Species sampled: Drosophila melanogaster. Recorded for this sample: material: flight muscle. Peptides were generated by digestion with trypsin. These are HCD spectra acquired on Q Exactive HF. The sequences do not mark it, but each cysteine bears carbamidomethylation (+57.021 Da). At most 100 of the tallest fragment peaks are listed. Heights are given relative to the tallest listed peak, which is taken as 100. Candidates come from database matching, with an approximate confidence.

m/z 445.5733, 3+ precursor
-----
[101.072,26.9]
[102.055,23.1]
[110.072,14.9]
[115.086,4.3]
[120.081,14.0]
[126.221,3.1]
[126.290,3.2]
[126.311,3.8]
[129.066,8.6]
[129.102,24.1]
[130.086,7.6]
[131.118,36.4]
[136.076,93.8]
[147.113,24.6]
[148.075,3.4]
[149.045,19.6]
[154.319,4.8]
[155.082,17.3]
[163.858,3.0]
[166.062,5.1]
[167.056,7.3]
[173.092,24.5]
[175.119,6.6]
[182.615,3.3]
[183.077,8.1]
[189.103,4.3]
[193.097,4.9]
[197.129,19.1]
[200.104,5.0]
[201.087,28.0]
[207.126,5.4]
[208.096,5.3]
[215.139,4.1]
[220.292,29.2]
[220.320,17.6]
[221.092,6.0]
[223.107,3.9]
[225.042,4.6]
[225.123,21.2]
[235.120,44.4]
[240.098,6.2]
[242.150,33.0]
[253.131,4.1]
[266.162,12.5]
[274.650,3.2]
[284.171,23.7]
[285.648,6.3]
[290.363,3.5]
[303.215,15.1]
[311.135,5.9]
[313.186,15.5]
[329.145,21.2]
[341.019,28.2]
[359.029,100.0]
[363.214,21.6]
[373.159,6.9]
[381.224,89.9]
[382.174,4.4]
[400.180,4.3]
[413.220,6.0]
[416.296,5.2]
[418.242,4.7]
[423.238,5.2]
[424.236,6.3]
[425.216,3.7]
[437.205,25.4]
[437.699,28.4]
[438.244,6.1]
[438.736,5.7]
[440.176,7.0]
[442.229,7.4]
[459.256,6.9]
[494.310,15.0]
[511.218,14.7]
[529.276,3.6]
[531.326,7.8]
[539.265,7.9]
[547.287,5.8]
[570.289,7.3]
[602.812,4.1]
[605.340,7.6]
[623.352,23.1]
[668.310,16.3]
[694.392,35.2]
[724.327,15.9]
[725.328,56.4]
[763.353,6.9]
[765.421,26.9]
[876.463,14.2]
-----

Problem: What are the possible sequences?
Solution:
1) LQAEQAAELPHK (near certain, 99%)

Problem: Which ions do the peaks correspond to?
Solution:
  381.22 y3
  694.39 y6
  242.15 b2
  765.42 y7
  101.07 imm. Q
  147.11 y1
  129.10 y1-H2O
  284.17 y2
  623.35 y5
  102.06 imm. E
  363.21 y3-H2O
  329.15 int. QAE
  225.12 b2-NH3
  313.19 b3
  494.31 y4
  110.07 imm. H
  876.46 y8-NH3
  266.16 y2-H2O
  605.34 y5-H2O
  130.09 y1-NH3
  442.23 b4
  570.29 b5
  438.24 y8-H2O^2
  311.14 int. QAE-H2O
  547.29 y10^2
  438.74 y8-NH3^2
  400.18 int. AEQA